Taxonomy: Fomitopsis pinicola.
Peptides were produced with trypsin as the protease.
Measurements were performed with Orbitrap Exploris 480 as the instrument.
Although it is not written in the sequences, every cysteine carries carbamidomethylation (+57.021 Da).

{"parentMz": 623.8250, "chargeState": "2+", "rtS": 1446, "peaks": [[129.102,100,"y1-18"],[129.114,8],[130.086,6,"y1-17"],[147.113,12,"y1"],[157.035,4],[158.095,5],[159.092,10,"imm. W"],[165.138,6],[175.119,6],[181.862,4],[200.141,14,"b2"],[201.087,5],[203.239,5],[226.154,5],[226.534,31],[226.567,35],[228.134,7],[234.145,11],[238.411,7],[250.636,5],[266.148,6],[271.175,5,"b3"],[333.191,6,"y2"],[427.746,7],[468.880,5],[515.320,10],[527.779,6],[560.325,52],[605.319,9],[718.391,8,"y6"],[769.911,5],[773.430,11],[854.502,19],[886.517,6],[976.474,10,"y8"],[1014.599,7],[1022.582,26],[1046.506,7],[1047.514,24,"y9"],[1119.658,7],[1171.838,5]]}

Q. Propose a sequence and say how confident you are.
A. AKAEELSANWK
Conf.: near certain
Also possible: none found

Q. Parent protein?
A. methylmalonate-semialdehyde dehydrogenase (CoA acylating) (DAEQUDRAFT_722405, A0A165T178, Daedalea quercina), residues 35 to 45 (other genes whose proteins hold it: 1).

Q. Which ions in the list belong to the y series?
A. y1, y2, y6, y8 and y9.